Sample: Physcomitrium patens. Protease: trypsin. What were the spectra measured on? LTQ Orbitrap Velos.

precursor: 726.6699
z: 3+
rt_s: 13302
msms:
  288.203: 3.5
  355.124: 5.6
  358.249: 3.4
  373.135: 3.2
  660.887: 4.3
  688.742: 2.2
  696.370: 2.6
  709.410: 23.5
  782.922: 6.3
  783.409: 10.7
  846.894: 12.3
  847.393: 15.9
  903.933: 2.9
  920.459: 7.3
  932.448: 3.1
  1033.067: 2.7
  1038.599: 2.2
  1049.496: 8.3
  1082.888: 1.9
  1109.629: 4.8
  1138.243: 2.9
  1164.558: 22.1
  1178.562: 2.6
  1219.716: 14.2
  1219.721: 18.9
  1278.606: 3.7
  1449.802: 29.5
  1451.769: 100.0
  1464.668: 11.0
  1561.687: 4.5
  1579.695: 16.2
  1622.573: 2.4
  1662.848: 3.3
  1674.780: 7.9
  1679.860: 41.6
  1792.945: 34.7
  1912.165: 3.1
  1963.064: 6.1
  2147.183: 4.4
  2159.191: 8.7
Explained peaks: 1579.695: y14; 847.393: y15++ M+1; 846.894: y15++; 1464.668: y13; 1049.496: y9; 1674.780: y15-H2O; 920.459: y8; 355.124: b4-H2O; 1561.687: y14-H2O; 1278.606: y11; 373.135: b4; 696.370: y6
Leading candidate: [Acetyl]-ADSGILDGETQEHSFSSLSR [90%]
Modified residues: acetylation on the N-terminus
Explained intensity: 21%
Cleavages seen: 8 of 19
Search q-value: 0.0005
Source protein: 1-phosphatidylinositol-3-phosphate 5-kinase (LOC112294466, A0A2K1J2P4)
Protein's organism: Physcomitrium patens
Residues the ladder does not order: A1-G4, G8-E9, T10-Q11, H13-S14, F15-R20